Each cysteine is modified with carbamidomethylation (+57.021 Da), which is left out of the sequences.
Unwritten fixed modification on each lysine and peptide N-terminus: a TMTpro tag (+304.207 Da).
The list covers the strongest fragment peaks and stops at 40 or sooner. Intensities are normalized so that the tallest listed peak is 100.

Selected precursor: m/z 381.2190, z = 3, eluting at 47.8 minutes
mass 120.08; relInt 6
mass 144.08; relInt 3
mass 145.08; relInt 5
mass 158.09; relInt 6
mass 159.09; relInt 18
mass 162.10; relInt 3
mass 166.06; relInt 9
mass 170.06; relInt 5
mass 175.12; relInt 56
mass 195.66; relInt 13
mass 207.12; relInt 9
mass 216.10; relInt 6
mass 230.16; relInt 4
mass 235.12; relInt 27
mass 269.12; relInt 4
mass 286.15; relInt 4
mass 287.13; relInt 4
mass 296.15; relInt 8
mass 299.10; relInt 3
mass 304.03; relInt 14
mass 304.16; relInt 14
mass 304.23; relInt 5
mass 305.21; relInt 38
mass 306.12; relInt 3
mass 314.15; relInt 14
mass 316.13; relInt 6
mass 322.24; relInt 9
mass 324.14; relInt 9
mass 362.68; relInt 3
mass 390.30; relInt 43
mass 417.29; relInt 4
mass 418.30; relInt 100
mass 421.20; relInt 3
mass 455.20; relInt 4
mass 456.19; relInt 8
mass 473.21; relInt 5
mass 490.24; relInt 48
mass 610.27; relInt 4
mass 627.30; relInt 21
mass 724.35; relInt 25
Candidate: IPHPSMR
Posterior probability: 85%
Close rivals: something else 15%
Modified residues: only the fixed ones
Monoisotopic mass: 1140.6398 Da
Matched intensity: 70%
Bond coverage: 4 of 6
Protein: RUNX family transcription factor 2 (Runx2, A0ABK0M4R9)
Residues whose order the peaks leave open: P4-M6
Peak identities:
m/z 158.09: y_1-NH3
m/z 175.12: y_1
m/z 207.12: int(PH-CO)
m/z 235.12: int(PH)
m/z 305.21: whole tag
m/z 314.15: y_5++
m/z 316.13: int(PSM)
m/z 362.68: y_6++
m/z 390.30: a_1
m/z 418.30: b_1
m/z 473.21: y_4-NH3
m/z 490.24: y_4
m/z 610.27: y_5-NH3
m/z 627.30: y_5
m/z 724.35: y_6

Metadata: Material from Rattus norvegicus was analysed. The enzyme used for digestion was trypsin. The instrument was Q Exactive HF, and the fragmentation method was HCD.